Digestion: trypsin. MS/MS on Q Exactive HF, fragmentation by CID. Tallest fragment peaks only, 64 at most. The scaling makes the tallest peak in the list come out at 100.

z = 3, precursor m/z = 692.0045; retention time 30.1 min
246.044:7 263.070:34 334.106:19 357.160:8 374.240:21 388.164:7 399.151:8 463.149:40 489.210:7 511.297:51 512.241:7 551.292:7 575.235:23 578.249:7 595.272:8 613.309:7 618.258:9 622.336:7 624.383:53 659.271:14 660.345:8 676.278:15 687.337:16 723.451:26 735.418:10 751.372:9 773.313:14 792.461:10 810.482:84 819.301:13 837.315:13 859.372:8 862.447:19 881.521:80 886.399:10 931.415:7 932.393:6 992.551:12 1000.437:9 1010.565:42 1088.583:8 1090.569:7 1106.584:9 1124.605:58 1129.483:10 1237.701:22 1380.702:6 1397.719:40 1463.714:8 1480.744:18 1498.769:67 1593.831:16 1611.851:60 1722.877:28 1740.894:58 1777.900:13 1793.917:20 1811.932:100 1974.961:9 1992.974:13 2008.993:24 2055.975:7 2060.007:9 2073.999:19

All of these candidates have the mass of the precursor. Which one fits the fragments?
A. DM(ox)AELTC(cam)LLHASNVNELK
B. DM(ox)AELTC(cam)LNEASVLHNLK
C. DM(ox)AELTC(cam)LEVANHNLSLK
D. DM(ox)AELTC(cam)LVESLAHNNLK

DM(ox)AELTC(cam)LNEASVLHNLK (B).

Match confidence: secure
Annotated peaks: b2 = 263.07; b3 = 334.11; y3 = 374.24; int C(cam)LN = 388.16; b4-CH4SO = 399.15; b4 = 463.15; int TC(cam)LN = 489.21; y4 = 511.30; y5 = 624.38; b6-H2O = 659.27; y6 = 723.45; b7-CH4SO = 773.31; y7 = 810.48; b7-H2O = 819.30; b7 = 837.32; y8 = 881.52; b8-CH4SO = 886.40; b8-H2O = 932.39; y9-H2O = 992.55; b9-CH4SO = 1000.44; y9 = 1010.57; y10 = 1124.61; b10-CH4SO = 1129.48; y11 = 1237.70; y12-NH3 = 1380.70; y12 = 1397.72; y13 = 1498.77; y14-H2O = 1593.83; y14 = 1611.85; y15-H2O = 1722.88; y15 = 1740.89; y16-H2O = 1793.92; y16 = 1811.93; p = 2074.00